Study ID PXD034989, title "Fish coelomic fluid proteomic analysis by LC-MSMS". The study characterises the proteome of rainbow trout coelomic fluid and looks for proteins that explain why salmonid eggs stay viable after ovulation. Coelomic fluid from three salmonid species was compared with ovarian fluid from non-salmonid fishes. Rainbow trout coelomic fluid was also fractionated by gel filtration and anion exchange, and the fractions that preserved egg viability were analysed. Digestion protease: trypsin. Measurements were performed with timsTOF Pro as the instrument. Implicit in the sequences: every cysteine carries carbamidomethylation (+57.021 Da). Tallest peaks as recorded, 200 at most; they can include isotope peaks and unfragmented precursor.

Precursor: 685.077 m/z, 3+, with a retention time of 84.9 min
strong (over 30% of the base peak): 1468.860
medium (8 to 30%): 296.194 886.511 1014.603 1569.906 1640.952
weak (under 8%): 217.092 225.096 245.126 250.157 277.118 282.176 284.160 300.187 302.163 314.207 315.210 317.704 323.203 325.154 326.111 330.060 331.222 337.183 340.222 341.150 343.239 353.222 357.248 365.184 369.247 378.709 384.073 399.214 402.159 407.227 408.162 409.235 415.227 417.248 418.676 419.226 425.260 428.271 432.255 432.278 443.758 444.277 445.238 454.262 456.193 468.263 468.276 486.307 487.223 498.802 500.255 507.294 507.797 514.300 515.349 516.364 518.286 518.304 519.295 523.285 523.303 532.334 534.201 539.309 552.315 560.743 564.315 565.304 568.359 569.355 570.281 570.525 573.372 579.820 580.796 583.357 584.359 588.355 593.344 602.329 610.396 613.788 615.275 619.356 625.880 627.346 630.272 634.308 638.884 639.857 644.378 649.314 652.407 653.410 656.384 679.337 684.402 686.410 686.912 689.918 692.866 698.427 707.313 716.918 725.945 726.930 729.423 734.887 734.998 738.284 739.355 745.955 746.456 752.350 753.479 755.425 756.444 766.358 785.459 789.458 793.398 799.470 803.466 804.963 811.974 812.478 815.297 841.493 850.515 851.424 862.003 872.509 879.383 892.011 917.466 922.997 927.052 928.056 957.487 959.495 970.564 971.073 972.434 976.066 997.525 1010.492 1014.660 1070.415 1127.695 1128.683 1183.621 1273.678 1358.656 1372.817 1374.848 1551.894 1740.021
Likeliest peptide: LSLVATPPFIKPGLPYAIR
Match probability: 0.99
Chemical formula: C100H161N23O23 | Theoretical neutral mass: 2052.2136 Da | Intensity explained: 59% | Bonds covered: 11 of 18 | Observed mass: 2052.209 Da
Marked peaks:
* 245.126 = internal-PF
* 296.194 = b3-H2O
* 314.207 = b3
* 443.758 = y8++
* 486.307 = internal-PFIK
* 583.357 = internal-PPFIK
* 584.359 = b11++
* 602.329 = y5-NH3
* 619.356 = y5
* 785.459 = y14++
* 789.458 = y7
* 811.974 = y15-H2O++
* 812.478 = y15-H2O++ isotope
* 862.003 = y16-NH3++
* 886.511 = y8
* 927.052 = y17++
* 970.564 = y18++
* 971.073 = y18++ isotope
* 1014.603 = y9
* 1127.695 = y10
* 1468.860 = y13
* 1551.894 = y14-H2O
* 1569.906 = y14
* 1640.952 = y15
* 1740.021 = y16